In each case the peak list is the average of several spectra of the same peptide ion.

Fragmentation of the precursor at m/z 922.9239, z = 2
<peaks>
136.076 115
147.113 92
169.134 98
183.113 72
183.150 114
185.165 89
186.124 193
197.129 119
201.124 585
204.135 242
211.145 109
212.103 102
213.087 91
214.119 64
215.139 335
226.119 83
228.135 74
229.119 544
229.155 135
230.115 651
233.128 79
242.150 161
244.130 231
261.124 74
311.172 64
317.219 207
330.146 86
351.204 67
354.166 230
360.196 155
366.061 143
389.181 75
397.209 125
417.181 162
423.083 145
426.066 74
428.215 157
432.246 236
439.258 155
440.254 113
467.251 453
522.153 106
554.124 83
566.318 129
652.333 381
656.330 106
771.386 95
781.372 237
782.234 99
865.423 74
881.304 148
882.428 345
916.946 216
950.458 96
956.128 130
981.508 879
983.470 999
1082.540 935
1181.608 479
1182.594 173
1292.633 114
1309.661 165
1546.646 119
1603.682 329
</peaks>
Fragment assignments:
147.113: y1 +K
204.135: y2 +G
317.219: y3 +L
432.246: y4 +D
652.333: y6 +GY
781.372: y7 +E
882.428: y8 +T
983.470: y9 +T
1082.540: y10 +V
1181.608: y11 +V
1309.661: y12 +Q
229.119: b2 +DL
186.124: y2-H2O
1292.633: y12-NH3
201.124: a2
228.135: int QV
233.128: int LM[Oxidation]-CO
261.124: int LM[Oxidation]
136.076: Y immonium
1182.594: y11 iso1
Match: DLM[Oxidation]GCQVVTTEGYDLGK, probability 0.99
Modifications: oxidation on M3; Elemental formula: C77H125N19O29S2; Calculated monoisotopic mass: 1843.8332 Da; Protein: Ribosome maturation factor RimM (rimM, P0A7X6); Position in protein: 110-126; Residues the ladder does not order: D1-L2, M3-C5, G12-Y13

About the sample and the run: Origin (species): Escherichia coli. The method of fragmentation was HCD.